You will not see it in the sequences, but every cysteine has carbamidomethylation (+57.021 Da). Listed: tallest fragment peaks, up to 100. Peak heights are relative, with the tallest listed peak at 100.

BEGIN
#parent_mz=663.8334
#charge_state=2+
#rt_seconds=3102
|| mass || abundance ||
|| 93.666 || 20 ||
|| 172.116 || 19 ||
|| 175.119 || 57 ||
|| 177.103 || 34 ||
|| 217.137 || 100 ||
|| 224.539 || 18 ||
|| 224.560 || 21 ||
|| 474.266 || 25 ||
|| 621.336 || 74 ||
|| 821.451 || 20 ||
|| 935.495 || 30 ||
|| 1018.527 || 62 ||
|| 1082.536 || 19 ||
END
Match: MIM[+15.9949]NSIFGLER
Estimated confidence: 0.95
Competing matches: none close
Molecular formula: C57H95N15O17S2
Mass error: +3.8 ppm
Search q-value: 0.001
From protein: Cyclic di-AMP receptor B (darB, O31698)
Location: 65-75
Species: Bacillus subtilis
Measured neutral mass: 1325.652 Da
Ion assignments: 175.119 y1, 474.266 y4, 621.336 y5, 821.451 y7, 935.495 y8, 1082.536 y9, 1018.527 y9-64, 217.137 a2

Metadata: Sample source (organism): Bacillus subtilis subsp. subtilis str. 168. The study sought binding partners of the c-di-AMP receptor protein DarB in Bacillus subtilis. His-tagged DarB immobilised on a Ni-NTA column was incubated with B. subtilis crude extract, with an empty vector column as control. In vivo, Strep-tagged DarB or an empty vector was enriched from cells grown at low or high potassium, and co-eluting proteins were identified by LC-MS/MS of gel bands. Experimental condition: strain: 168; material: affinity pull-down eluate; extract: SDS-PAGE gel band, in-gel trypsin digest. Proteins were digested with trypsin. Fragmentation mode: HCD.